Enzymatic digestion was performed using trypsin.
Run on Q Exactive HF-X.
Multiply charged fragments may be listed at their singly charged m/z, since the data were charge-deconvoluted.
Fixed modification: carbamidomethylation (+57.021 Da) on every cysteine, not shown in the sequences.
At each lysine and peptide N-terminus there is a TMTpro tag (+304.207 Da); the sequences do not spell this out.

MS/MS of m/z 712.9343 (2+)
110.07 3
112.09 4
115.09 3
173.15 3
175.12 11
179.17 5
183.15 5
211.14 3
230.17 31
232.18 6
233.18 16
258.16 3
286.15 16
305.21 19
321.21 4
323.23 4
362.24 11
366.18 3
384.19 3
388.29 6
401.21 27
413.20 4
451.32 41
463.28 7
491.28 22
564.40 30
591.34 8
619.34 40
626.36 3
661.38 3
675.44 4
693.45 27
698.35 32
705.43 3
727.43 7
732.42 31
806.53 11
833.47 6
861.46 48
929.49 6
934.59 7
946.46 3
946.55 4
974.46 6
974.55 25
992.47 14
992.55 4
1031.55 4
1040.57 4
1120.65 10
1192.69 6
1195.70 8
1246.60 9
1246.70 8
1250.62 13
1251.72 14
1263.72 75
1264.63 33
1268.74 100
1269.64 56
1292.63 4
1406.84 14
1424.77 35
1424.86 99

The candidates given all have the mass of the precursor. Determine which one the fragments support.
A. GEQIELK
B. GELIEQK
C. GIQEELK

Selected: A, GEQIELK. Matched b and y ions by option: 11 for A, 5 for B and 7 for C.

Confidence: secure, 99%
Peak identities: 451.32 y1 | 564.40 y2 | 693.45 y3 | 806.53 y4 | 934.59 y5 | 362.24 b1 | 491.28 b2 | 619.34 b3 | 732.42 b4 | 861.46 b5 | 974.55 b6 | 675.44 y3-H2O | 463.28 a2 | 591.34 a3 | 833.47 a5 | 946.55 a6 | 1424.86 precursor | 305.21 intact tag